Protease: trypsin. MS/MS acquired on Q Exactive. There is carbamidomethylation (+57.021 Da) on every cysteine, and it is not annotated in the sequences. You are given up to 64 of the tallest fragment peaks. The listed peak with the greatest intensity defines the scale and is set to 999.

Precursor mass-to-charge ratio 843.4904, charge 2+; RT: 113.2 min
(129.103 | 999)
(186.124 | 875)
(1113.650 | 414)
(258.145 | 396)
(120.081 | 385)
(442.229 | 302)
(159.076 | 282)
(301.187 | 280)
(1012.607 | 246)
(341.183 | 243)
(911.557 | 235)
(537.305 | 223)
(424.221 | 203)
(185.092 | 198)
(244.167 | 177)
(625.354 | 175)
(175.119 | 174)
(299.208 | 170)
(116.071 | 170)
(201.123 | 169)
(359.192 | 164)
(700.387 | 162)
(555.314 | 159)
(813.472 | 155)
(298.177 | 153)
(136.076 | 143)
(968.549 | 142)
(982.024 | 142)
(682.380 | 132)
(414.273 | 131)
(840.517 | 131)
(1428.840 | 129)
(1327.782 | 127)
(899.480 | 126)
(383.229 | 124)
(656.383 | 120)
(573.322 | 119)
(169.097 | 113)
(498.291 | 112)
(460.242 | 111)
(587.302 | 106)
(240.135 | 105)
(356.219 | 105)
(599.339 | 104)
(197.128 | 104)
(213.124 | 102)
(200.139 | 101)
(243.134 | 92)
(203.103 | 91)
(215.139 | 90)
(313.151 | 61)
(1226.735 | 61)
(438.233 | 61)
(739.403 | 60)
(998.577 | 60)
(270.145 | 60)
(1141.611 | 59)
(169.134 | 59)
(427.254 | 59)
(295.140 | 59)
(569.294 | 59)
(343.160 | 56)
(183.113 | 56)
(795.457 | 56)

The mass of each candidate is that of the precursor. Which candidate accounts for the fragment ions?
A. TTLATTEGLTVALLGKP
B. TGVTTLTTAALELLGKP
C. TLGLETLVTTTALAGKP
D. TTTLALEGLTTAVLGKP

B = TGVTTLTTAALELLGKP. Looking at matched b and y ions, we get 5 for A, 16 for B, 4 for C and 5 for D.

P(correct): 99%
Ions assigned:
m/z 1113.650: y11
m/z 258.145: b3
m/z 442.229: b5-18
m/z 159.076: b2
m/z 301.187: y3
m/z 1012.607: y10
m/z 341.183: b4-18
m/z 911.557: y9
m/z 244.167: y2
m/z 299.208: LGK internal
m/z 116.071: y1
m/z 359.192: b4
m/z 555.314: b6-18
m/z 414.273: y4
m/z 840.517: y8
m/z 1428.840: y14
m/z 1327.782: y13
m/z 899.480: b10-18
m/z 573.322: b6
m/z 498.291: y10-17^2+
m/z 460.242: b5
m/z 240.135: b3-18
m/z 356.219: LEL internal
m/z 1226.735: y12
m/z 1141.611: b12-18
m/z 427.254: ALEL internal